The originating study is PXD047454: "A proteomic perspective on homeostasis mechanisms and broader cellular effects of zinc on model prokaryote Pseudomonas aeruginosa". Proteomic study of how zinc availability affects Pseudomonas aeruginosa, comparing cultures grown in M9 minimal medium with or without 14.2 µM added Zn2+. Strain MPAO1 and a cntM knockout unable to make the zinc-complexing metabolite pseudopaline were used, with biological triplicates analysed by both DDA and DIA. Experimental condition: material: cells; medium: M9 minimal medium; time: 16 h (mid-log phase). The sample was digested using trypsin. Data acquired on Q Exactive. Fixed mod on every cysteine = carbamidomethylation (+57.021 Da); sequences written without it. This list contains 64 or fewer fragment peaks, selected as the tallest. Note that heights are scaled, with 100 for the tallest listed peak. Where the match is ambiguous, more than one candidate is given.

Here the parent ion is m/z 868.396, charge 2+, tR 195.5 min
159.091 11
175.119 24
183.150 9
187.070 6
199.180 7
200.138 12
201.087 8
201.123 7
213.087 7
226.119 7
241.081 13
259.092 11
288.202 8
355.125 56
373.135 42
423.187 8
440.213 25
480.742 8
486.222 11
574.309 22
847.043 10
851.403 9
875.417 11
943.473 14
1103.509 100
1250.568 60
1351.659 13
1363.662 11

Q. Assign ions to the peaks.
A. y1 (175.119), y5 (574.309), y7 (875.417), y9 (1103.509), y10 (1250.568), y11 (1363.662), b2 (259.092), b3 (373.135), b4 (486.222), b2-H2O (241.081), b3-H2O (355.125), imm W (159.091)

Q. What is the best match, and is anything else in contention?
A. {"EENIFPMWDWVGGR": 0.99}